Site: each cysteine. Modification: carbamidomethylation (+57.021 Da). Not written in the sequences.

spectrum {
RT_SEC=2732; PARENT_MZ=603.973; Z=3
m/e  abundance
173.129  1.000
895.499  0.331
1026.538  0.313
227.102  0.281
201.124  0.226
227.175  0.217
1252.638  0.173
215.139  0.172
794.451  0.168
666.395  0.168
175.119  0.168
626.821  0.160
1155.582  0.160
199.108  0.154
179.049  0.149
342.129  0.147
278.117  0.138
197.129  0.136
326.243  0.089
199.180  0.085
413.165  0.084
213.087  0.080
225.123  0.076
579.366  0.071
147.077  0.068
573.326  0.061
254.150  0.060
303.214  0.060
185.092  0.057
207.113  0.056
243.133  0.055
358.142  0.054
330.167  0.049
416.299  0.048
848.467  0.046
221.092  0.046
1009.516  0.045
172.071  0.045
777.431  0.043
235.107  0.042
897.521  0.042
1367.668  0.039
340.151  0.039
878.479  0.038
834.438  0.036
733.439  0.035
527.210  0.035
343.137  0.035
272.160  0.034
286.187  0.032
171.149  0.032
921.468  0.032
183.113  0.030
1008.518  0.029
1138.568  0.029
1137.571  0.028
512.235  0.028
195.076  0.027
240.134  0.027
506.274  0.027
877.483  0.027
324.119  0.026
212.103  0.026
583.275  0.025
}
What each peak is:
mz,ion
175.119,y1
303.214,y2
416.299,y3
579.366,y4
666.395,y5
794.451,y6
895.499,y7
1026.538,y8
1155.582,y9
1252.638,y10
626.821,y10++
1367.668,y11
201.124,b2
330.167,b3
286.187,y2-NH3
777.431,y6-NH3
877.483,y7-H2O
878.479,y7-NH3
1009.516,y8-NH3
1137.571,y9-H2O
183.113,b2-H2O
173.129,a2
185.092,internal-DP-CO
199.108,internal-PE-CO
213.087,internal-DP
215.139,internal-IE-CO
225.123,internal-IE-H2O
227.102,internal-PE
243.133,internal-IE
324.119,internal-DPE-H2O
342.129,internal-DPE
358.142,internal-PEM
1138.568,y9-H2O M+1
Possible identities:
#1 SIELDPEMTQSYIKR	0.99
PTMs: none
Calculated monoisotopic mass: 1808.8978 Da
Intensity explained: 71%
Bond coverage: 13 of 14
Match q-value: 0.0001
Stretches of unproven order: S1-I2

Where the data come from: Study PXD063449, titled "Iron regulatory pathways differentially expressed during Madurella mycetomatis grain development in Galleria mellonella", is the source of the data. Taxon: Madurella mycetomatis. The protease here was trypsin. The mass spectrometer used was Q Exactive, with HCD as the fragmentation method.